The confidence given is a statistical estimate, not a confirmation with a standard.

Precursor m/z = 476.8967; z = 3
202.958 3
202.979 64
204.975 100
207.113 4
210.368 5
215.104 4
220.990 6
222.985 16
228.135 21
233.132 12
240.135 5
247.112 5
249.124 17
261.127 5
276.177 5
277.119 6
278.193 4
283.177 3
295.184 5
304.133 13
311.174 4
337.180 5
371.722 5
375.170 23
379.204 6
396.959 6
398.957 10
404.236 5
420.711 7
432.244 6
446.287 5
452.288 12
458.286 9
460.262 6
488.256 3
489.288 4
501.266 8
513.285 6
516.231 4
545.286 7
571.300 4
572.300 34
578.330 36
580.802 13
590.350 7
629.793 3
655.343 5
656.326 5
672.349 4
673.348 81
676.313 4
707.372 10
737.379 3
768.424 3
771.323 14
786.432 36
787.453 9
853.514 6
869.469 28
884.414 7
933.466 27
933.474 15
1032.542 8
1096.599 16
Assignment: AVAGVM[Oxidation]ITAS[Phospho]HNR[Label:13C(6)] (98%)
Backbone bonds with an ion: 6 of 12
Protein: Glucose 1,6-bisphosphate synthase (PGM2L1, Q6PCE3)
Observed mass: 1427.668 Da
Explained peaks:
202.958 3 unknown
202.979 64 unknown
204.975 100 unknown
207.113 4 unknown
210.368 5 unknown
215.104 4 unknown
220.990 6 unknown
222.985 16 unknown
228.135 21 int. VAG
233.132 12 unknown
240.135 5 unknown
247.112 5 unknown
249.124 17 unknown
261.127 5 unknown
276.177 5 unknown
277.119 6 unknown
278.193 4 unknown
283.177 3 unknown
295.184 5 y2
304.133 13 int. GVM[Oxidation]
311.174 4 unknown
337.180 5 y6-H3PO4++
371.722 5 unknown
375.170 23 int. AGVM[Oxidation]
379.204 6 unknown
396.959 6 unknown
398.957 10 unknown
404.236 5 unknown
420.711 7 unknown
432.244 6 y3
446.287 5 unknown
452.288 12 unknown
458.286 9 unknown
460.262 6 unknown
488.256 3 unknown
489.288 4 unknown
501.266 8 y4-H3PO4
513.285 6 unknown
516.231 4 y8++
545.286 7 unknown
571.300 4 unknown
572.300 34 y5-H3PO4
578.330 36 unknown
580.802 13 y11-H3PO4++
590.350 7 unknown
629.793 3 y11++
655.343 5 unknown
656.326 5 unknown
672.349 4 unknown
673.348 81 y6-H3PO4
676.313 4 unknown
707.372 10 unknown
737.379 3 unknown
768.424 3 unknown
771.323 14 y6
786.432 36 y7-H3PO4
787.453 9 unknown
853.514 6 unknown
869.469 28 unknown
884.414 7 y7
933.466 27 y8-H3PO4
933.474 15 unknown
1032.542 8 y9-H3PO4
1096.599 16 unknown

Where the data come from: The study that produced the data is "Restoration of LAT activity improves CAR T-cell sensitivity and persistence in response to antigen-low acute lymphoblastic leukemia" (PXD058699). The specimen is from Homo sapiens. Proteins were subjected to digestion with trypsin. The instrument in this experiment was Q Exactive HF-X. Fragment m/z values are singly charged equivalents where a charge could be assigned, and as recorded otherwise.